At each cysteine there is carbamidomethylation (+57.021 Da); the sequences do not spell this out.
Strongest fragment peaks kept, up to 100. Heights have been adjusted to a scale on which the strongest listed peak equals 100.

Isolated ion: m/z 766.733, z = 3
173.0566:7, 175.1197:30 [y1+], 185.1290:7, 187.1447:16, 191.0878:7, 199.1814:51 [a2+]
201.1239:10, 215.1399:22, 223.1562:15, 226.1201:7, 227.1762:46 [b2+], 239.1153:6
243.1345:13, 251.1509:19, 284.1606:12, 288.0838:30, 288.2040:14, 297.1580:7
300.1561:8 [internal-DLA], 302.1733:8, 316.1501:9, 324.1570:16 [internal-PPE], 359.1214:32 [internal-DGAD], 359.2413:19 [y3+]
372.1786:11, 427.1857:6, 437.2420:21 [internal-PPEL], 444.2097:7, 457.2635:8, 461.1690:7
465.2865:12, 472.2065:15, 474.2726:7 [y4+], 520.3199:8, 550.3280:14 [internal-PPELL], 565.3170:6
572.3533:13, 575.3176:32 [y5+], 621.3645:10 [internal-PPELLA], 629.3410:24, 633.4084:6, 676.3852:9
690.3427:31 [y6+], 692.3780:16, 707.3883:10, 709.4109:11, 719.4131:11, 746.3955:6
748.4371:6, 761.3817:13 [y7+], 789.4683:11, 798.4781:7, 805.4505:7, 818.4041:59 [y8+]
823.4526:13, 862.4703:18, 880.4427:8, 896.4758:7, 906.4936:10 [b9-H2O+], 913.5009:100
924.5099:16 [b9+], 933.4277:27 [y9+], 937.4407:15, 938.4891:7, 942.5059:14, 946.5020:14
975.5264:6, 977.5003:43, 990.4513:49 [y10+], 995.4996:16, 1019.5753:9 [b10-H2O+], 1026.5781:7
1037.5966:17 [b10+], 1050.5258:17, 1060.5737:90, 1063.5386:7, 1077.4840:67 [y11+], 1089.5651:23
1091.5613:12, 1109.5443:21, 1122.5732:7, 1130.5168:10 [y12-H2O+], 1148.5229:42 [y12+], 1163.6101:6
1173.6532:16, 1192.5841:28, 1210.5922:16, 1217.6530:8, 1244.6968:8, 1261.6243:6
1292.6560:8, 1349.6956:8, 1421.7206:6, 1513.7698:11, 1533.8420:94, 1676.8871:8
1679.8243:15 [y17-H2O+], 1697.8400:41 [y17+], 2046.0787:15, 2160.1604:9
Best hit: LLVSSTPPELLASGDGADTDLAR
Chance of being right: 99%
Modified residues: none
Molecular formula: C98H164N26O37
Theoretical neutral mass: 2297.1751 Da
Cleavages seen: 15 of 22
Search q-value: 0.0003
Protein match: Thiol-disulfide oxidoreductase YkuV (ykuV, A0ABY3Z2H3)
Residues: 525-547
Order taken from the database: V3-T6, P7-E9, L21-A22

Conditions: This one is from Streptomyces rimosus subsp. rimosus. Experimental condition: material: cells. Protein digestion was performed with trypsin. The measurements were made on Q Exactive HF. Peaks come from MaxQuant's processed lists, in which most multiply charged fragments are given as 1+.